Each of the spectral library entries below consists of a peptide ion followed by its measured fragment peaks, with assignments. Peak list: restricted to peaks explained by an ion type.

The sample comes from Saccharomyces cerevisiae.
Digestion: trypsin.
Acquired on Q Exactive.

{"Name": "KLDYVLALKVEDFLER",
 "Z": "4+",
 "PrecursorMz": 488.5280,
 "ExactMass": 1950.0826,
 "data": [[136.08, 309, "immonium Y"], [157.13, 130, "internal LA-28"], [175.12, 441, "y1"], [185.13, 239, "internal LA"], [229.12, 103, "internal LD"], [242.19, 215, "b2"], [304.16, 449, "y2"], [339.20, 120, "b3-18"], [357.21, 236, "b3"], [412.29, 101, "internal ALKV"], [417.24, 565, "y3"], [492.28, 243, "a4"], [518.28, 314, "y8^2"], [520.28, 644, "b4"], [564.31, 522, "y4"], [574.82, 100, "y9^2"], [591.35, 139, "a5"], [610.33, 141, "y10^2"], [619.34, 689, "b5"], [666.88, 297, "y11^2"], [679.34, 225, "y5"], [732.43, 137, "b6"], [808.38, 695, "y6"], [907.45, 1000, "y7"], [1035.54, 305, "y8"]]}
Confidence in the match: 99%

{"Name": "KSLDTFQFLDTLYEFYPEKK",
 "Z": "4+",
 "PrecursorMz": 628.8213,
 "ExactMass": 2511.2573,
 "data": [[187.14, 1000, "internal TL-28"], [189.09, 56, "internal DT-28"], [201.12, 80, "internal SL"], [215.14, 264, "internal TL"], [217.08, 73, "internal DT"], [227.10, 145, "internal PE"], [233.16, 209, "internal FL-28"], [261.16, 66, "internal FL"], [275.21, 188, "y2"], [312.15, 234, "internal LDT-18"], [329.22, 50, "b3"], [330.17, 208, "internal LDT"], [355.20, 204, "internal PEK"], [376.19, 65, "internal FLD"], [444.25, 166, "b4"], [501.30, 762, "y4"], [527.28, 338, "b5-18"], [545.29, 448, "b5"], [664.36, 288, "y5"], [674.35, 76, "b6-18"], [692.36, 266, "b6"], [764.38, 69, "y12-18^2"], [811.43, 218, "y6"], [820.42, 334, "b7"], [940.47, 320, "y7"], [967.49, 57, "b8"], [1103.54, 523, "y8"], [1216.62, 64, "y9"], [1317.67, 60, "y10"], [1432.69, 76, "y11"]]}
Confidence in the match: 99%

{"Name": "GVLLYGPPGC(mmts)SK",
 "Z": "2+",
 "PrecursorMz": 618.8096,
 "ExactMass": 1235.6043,
 "data": [[86.10, 1000, "immonium L/I"], [129.10, 267, "a2"], [130.09, 28, "y1-17"], [136.08, 213, "immonium Y"], [147.11, 86, "y1"], [157.10, 146, "b2"], [199.18, 108, "internal LL-28"], [227.17, 49, "internal LL"], [270.18, 443, "b3"], [383.27, 30, "b4"], [537.22, 91, "y5"], [634.27, 352, "y6"], [691.29, 419, "y7"], [854.35, 358, "y8"], [967.44, 103, "y9"]]}
Confidence in the match: 99%